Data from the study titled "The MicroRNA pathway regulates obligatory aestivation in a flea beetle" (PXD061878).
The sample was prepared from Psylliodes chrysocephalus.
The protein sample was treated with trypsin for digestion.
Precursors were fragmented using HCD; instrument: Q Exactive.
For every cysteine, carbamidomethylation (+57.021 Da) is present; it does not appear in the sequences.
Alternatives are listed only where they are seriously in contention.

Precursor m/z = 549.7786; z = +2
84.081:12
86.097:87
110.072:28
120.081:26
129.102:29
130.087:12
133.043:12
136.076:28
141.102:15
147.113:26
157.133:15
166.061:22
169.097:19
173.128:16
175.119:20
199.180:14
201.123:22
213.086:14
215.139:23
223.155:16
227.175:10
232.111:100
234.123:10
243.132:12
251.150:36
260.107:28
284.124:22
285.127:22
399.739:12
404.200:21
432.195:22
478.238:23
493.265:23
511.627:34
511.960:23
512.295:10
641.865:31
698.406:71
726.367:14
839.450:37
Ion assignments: 147.11 y1, 726.37 y6, 839.45 y7, 260.11 b2, 129.10 y1-H2O, 130.09 y1-NH3, 493.27 y4-NH3, 133.04 a1, 232.11 a2, 84.08 imm(K-NH3), 86.10 imm(L/I), 136.08 imm(Y)
Best hit: CVLTDYSIK
Assignment confidence: 90%
Calculated monoisotopic mass: 1097.5427 Da; Share of listed intensity explained: 40%; Backbone bonds with an ion: 3 of 8; Taxon: Psylliodes chrysocephalus; Observed mass: 1097.543 Da; Residues whose order the peaks leave open: C1-V2, T4-I8